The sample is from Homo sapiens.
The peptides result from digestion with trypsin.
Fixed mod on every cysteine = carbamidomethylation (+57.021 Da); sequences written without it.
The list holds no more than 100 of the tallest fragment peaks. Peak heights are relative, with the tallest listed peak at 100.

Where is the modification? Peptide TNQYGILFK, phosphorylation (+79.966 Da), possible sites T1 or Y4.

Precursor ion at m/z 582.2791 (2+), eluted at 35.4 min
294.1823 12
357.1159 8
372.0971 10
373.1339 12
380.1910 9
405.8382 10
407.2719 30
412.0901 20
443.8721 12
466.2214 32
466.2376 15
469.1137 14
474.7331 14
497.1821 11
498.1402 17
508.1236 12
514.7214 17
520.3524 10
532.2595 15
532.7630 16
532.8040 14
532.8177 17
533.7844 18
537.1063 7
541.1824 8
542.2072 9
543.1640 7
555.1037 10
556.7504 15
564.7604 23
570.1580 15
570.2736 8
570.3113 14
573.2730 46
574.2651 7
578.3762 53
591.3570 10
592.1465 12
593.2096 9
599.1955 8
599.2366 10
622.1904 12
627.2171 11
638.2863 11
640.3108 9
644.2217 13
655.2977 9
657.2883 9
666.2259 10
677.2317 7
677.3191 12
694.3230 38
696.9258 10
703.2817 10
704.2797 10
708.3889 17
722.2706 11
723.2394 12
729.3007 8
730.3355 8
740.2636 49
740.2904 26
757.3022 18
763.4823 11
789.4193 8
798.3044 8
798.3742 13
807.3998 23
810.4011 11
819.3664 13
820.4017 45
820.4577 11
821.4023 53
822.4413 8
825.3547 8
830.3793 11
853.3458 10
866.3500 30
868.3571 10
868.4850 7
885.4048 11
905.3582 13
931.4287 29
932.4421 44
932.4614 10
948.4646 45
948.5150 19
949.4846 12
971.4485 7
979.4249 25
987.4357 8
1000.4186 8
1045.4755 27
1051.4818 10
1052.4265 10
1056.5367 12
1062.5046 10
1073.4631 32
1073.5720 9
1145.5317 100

y7++ at 474.7331, y6 at 820.4017 and y7 at 948.4646 can be explained by Y4 but not by T1. The site turns out to be Y4: TNQY[Phospho]GILFK.

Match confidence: 0.99
What each peak is: 294.1823 [y2] | 407.2719 [y3] | 466.2214 [y7-NH3++] | 474.7331 [y7++] | 520.3524 [y4] | 542.2072 [internal-QY[Phospho]GI] | 543.1640 [internal-NQY[Phospho]G] | 570.1580 [b4-NH3] | 573.2730 [p-H2O++] | 729.3007 [a6] | 740.2636 [b6-NH3] | 757.3022 [b6] | 820.4017 [y6] | 853.3458 [b7-NH3] | 931.4287 [y7-NH3] | 948.4646 [y7] | 1000.4186 [b8-NH3] | 1045.4755 [y8-NH3] | 1062.5046 [y8]